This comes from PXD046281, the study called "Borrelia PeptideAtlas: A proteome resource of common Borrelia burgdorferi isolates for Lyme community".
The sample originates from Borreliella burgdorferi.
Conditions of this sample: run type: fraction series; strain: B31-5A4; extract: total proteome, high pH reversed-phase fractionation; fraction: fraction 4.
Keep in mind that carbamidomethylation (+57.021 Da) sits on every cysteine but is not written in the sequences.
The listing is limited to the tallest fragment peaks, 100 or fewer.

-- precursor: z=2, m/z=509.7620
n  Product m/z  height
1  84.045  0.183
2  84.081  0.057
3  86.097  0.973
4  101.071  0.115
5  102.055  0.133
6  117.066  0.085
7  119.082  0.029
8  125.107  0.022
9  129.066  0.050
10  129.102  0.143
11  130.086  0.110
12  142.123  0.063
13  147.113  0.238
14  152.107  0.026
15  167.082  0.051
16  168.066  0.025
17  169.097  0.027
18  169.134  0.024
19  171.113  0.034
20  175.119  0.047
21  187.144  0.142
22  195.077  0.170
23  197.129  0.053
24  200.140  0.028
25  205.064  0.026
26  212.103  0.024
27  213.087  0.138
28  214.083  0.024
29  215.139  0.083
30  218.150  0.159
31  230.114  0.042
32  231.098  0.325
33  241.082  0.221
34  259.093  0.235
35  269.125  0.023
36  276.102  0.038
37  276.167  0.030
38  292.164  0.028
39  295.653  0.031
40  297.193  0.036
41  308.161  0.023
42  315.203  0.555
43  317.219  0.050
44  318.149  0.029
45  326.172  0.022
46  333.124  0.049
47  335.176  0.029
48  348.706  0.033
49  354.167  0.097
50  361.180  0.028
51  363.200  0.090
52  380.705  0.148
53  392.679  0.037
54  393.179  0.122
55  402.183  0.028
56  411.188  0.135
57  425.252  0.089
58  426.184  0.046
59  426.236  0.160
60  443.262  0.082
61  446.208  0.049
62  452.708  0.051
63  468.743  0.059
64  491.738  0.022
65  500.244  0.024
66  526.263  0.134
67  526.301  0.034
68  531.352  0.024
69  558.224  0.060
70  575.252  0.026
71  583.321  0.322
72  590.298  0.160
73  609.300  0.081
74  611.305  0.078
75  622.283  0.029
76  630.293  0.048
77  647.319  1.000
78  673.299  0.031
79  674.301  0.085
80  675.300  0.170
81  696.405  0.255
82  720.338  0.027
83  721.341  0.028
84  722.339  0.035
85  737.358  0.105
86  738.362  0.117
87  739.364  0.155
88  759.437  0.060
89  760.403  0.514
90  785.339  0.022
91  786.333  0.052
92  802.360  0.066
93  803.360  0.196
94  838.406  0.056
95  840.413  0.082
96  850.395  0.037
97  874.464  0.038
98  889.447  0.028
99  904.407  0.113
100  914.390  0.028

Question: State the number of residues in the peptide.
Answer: Length: 9 residues.

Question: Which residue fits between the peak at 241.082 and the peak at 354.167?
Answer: The separation is 113.085, consistent with leucine or isoleucine (L/I) at residue mass 113.084.

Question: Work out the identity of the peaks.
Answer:
- 86.097: imm L/I
- 147.113: y1
- 241.082: b2
- 84.045: a1
- 218.150: y2
- 129.102: y1-H2O
- 213.087: a2
- 411.188: b4
- 102.055: imm E
- 393.179: b4-H2O
- 130.086: y1-NH3
- 354.167: b3
- 84.081: imm K-NH3
- 200.140: y2-H2O
- 326.172: a3

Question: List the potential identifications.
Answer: (-18.01)-EEIGNYLAK 99%

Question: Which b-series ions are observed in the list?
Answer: b2, b3 and b4.

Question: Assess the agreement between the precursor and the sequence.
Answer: The theoretical m/z is 509.7638, which gives an error of -3.6 ppm.

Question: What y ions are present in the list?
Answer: y1 and y2.